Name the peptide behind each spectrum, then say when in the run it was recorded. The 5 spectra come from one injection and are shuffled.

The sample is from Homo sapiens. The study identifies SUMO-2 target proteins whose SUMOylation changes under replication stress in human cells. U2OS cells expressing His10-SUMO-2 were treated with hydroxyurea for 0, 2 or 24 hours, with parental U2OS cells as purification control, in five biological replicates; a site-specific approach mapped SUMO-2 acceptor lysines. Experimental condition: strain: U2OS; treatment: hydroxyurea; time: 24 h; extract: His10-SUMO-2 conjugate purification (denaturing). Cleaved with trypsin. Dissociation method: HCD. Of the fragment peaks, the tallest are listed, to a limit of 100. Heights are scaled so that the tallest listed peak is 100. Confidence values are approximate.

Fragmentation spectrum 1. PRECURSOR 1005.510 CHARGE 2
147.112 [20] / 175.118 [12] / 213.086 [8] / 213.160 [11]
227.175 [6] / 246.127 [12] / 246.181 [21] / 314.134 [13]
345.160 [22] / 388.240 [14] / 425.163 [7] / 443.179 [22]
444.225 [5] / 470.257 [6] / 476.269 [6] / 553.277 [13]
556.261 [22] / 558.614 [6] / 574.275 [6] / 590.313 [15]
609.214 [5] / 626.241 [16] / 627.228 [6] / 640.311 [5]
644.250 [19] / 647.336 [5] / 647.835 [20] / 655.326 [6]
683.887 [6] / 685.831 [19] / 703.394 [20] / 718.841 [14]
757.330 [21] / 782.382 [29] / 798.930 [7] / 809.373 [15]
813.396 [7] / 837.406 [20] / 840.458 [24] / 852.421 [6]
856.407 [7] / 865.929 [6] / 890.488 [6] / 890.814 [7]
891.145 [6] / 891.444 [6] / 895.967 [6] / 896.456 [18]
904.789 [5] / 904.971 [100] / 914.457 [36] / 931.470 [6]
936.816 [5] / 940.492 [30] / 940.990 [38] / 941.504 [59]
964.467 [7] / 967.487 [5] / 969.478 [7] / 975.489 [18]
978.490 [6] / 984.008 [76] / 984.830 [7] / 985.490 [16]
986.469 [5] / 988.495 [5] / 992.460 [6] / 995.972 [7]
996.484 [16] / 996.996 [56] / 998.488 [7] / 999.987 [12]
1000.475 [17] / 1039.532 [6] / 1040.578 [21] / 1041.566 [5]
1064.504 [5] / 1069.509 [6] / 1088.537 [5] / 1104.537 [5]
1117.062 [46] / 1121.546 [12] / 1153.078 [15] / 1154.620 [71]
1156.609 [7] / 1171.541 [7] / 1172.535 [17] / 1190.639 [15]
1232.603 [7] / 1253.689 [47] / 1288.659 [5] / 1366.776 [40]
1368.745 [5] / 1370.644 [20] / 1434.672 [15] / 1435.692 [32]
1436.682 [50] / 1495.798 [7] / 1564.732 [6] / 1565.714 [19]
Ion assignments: 147.112 y_1 +K, 246.181 y_2 +V, 476.269 y_4 +TE, 590.313 y_5 +N, 703.394 y_6 +L, 840.458 y_7 +H, 941.504 y_8 +T, 1040.578 y_9 +V, 1154.620 y_10 +N, 1253.689 y_11 +V, 1366.776 y_12 +L, 683.887 y_12++, 1495.798 y_13 +E, 798.930 y_14++ +T, 904.971 y_16++ +PD, 940.492 y_17++ +A, 644.250 b_6, 757.330 b_7 +L, 856.407 b_8 +V, 1069.509 b_10 +NV, 895.967 y_16-H2O++, 896.456 y_16-NH3++, 931.470 y_17-H2O++, 626.241 b_6-H2O, 996.996 p-NH3++, 314.134 int(PDT), 443.179 int(PDTE), 556.261 int(PDTEL), 655.326 int(PDTELV), 940.990 y_17++ iso1
Peptide call: [Carbamyl]-SAPDTELVNVTHLNTEVK (99%)
RT (min): 82.4

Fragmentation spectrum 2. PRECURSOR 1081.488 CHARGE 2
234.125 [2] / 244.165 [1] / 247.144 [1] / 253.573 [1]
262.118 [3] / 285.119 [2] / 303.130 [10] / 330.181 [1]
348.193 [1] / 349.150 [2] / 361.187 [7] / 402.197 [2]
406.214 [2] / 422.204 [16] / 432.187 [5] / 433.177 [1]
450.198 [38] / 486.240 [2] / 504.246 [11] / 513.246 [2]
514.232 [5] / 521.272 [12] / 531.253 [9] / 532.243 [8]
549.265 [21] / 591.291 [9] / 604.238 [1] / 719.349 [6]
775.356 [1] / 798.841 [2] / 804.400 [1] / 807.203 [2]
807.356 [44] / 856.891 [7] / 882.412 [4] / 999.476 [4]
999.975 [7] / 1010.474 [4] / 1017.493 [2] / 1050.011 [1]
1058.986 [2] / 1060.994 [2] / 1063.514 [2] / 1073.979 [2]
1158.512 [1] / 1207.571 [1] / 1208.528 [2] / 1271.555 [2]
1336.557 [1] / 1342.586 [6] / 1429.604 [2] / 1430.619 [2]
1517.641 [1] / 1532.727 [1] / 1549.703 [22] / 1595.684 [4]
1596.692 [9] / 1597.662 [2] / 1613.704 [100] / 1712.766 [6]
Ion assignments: 406.214 y_3 +QMK, 591.291 y_5 +GQ, 719.349 y_6 +Q, 882.412 y_7 +Y, 1010.474 y_8 +Q, 1271.555 y_10 +NM[Oxidation], 1342.586 y_11 +A, 1429.604 y_12 +S, 1613.704 y_14 +PS, 807.356 y_14++, 1712.766 y_15 +V, 856.891 y_15++, 303.130 b_3 +TSN, 450.198 b_4 +F, 549.265 b_5 +V, 1549.703 y_14-CH4SO, 1595.684 y_14-H2O, 1596.692 y_14-NH3, 775.356 y_14-CH4SO++, 798.841 y_14-NH3++, 285.119 b_3-H2O, 432.187 b_4-H2O, 531.253 b_5-H2O, 532.243 b_5-NH3, 422.204 a_4, 521.272 a_5, 234.125 int(NF-CO), 247.144 int(FV), 262.118 int(NF), 349.150 int(SNF), 361.187 int(NFV), 604.238 int(PSSANM[Oxidation]), 1430.619 y_12 iso1
Peptide call: TSNFVPSSANM[Oxidation]QYQGQQMK (99%)
RT (min): 46.7

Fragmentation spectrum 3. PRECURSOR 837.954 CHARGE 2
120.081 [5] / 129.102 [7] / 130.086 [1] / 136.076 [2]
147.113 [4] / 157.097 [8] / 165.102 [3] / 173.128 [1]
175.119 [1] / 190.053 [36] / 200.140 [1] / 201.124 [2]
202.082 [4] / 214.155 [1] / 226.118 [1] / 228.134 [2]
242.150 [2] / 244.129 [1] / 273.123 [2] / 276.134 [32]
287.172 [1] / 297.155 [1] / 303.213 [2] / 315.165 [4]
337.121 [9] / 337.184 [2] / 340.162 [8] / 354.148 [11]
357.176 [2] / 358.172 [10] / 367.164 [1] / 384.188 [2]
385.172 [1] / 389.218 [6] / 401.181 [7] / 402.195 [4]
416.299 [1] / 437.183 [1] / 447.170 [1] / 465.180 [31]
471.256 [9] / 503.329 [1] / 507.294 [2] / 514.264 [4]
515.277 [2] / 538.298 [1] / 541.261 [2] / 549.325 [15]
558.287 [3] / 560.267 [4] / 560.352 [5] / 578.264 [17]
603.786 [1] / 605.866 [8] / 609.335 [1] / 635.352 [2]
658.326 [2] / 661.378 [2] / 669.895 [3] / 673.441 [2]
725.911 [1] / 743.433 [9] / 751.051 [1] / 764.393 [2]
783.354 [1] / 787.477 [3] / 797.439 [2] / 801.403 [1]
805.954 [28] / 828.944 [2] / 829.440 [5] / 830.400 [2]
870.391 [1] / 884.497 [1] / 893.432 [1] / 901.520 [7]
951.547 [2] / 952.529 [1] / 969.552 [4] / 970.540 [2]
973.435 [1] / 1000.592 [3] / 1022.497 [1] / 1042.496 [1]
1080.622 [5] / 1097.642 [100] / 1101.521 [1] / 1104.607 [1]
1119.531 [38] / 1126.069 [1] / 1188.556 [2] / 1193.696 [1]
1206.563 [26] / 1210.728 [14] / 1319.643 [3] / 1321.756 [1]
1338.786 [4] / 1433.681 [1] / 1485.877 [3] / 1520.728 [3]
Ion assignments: 147.113 y_1 +K, 303.213 y_2 +R, 416.299 y_3 +L, 503.329 y_4 +S, 560.352 y_5 +G, 673.441 y_6 +L, 787.477 y_7 +N, 901.520 y_8 +N, 1000.592 y_9 +V, 1097.642 y_10 +P, 549.325 y_10++, 1210.728 y_11 +L, 605.866 y_11++, 1338.786 y_12 +Q, 669.895 y_12++, 743.433 y_13++ +F, 190.053 b_1 +[Acetyl]-M[Oxidation], 337.121 b_2 +F, 465.180 b_3 +Q, 578.264 b_4 +L, 129.102 y_1-H2O, 130.086 y_1-NH3, 884.497 y_8-NH3, 1080.622 y_10-NH3, 1193.696 y_11-NH3, 1321.756 y_12-NH3, 661.378 y_12-NH3++, 273.123 b_2-CH4SO, 401.181 b_3-CH4SO, 447.170 b_3-H2O, 514.264 b_4-CH4SO, 437.183 a_3, 805.954 p-CH4SO++, 828.944 p-H2O++, 829.440 p-NH3++, 173.128 int(SL-CO), 200.140 int(NL-CO), 201.124 int(SL), 214.155 int(QL-CO), 228.134 int(NL), 242.150 int(QL), 276.134 int(FQ), 389.218 int(FQL), 538.298 int(PVNNL), 120.081 imm F
Peptide call: [Acetyl]-M[Oxidation]FQLPVNNLGSLRK (99%)
RT (min): 90.2

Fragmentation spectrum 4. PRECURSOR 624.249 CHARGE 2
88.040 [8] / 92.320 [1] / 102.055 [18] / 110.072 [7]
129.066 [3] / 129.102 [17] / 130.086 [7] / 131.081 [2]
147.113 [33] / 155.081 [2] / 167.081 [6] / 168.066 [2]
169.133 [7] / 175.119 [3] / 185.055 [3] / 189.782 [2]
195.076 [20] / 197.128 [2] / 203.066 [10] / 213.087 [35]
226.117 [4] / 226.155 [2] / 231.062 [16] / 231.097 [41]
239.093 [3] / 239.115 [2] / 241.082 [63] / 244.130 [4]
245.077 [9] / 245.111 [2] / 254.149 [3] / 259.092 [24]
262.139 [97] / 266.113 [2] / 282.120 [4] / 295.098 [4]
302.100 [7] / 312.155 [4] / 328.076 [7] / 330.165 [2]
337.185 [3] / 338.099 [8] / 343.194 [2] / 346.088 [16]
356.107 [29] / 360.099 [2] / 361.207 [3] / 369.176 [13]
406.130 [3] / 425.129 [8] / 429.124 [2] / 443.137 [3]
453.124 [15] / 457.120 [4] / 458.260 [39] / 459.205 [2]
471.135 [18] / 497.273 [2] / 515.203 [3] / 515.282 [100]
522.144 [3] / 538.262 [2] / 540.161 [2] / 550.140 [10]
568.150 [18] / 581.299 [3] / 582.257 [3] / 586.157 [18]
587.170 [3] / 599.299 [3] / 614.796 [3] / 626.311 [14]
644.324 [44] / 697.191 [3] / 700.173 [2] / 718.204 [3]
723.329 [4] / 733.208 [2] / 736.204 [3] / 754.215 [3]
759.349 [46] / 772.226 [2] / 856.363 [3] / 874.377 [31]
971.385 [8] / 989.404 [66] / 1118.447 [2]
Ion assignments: 147.113 y_1 +K, 262.139 y_2 +D, 361.207 y_3 +V, 458.260 y_4 +P, 515.282 y_5 +G, 644.324 y_6 +E, 759.349 y_7 +D, 874.377 y_8 +D, 989.404 y_9 +D, 1118.447 y_10 +E, 259.092 b_2 +EE, 733.208 b_6, 129.102 y_1-H2O, 130.086 y_1-NH3, 244.130 y_2-H2O, 245.111 y_2-NH3, 343.194 y_3-H2O, 497.273 y_5-H2O, 626.311 y_6-H2O, 856.363 y_8-H2O, 971.385 y_9-H2O, 241.082 b_2-H2O, 356.107 b_3-H2O, 471.135 b_4-H2O, 586.157 b_5-H2O, 772.226 b_7-H2O, 102.055 a_1, 231.097 a_2, 155.081 int(GP), 169.133 int(PV-CO), 197.128 int(PV), 203.066 int(DD-CO), 231.062 int(DD), 245.077 int(ED), 254.149 int(GPV), 302.100 int(DEG), 312.155 int(PVD), 346.088 int(DDD), 369.176 int(GPVD), 88.040 imm D
Peptide call: EEDDDEGPVDK (99%)
RT (min): 11.7

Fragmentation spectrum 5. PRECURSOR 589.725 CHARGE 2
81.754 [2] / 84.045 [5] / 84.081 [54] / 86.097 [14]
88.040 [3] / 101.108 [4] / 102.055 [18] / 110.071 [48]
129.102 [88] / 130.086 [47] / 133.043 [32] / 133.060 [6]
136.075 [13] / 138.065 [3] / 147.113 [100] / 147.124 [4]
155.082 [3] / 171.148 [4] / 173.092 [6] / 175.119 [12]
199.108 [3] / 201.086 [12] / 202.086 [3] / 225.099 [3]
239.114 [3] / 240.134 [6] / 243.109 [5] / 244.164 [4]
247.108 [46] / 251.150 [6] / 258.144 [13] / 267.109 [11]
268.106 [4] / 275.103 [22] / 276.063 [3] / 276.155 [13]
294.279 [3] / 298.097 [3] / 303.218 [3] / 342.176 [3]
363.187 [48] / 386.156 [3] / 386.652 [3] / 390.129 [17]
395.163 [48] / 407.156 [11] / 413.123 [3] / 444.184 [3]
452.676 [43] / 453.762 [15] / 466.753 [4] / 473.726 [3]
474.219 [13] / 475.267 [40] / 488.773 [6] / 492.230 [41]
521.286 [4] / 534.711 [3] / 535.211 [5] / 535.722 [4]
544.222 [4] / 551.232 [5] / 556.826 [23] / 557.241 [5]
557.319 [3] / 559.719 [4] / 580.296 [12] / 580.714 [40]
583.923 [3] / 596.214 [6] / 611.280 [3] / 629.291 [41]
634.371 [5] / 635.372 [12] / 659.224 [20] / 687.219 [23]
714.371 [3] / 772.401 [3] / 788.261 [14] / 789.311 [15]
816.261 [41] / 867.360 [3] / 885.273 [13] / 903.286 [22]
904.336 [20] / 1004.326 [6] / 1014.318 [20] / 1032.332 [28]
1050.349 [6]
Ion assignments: 147.113 y_1 +K, 276.155 y_2 +E, 363.187 y_3 +S, 492.230 y_4 +E, 629.291 y_5 +H, 789.311 y_6 +C[Carbamidomethyl], 395.163 y_6++, 452.676 y_7++ +D, 275.103 b_2 +[Gln->pyro-Glu]-QY, 390.129 b_3 +D, 687.219 b_5 +C[Carbamidomethyl]H, 816.261 b_6 +E, 903.286 b_7 +S, 1032.332 b_8 +E, 129.102 y_1-H2O, 130.086 y_1-NH3, 258.144 y_2-H2O, 474.219 y_4-H2O, 611.280 y_5-H2O, 386.156 y_6-H2O++, 386.652 y_6-NH3++, 1014.318 b_8-H2O, 84.045 a_1, 247.108 a_2, 659.224 a_5, 788.261 a_6, 580.714 p-H2O++, 239.114 int(HE-CO), 267.109 int(HE), 276.063 int(DC[Carbamidomethyl]), 298.097 int(C[Carbamidomethyl]H), 413.123 int(DC[Carbamidomethyl]H), 84.081 imm K-NH3, 88.040 imm D, 101.108 imm K, 102.055 imm E, 110.071 imm H, 133.043 imm C(cam), 136.075 imm Y
Peptide call: [Gln->pyro-Glu]-QYDC[Carbamidomethyl]HESEK (99%)
RT (min): 11.9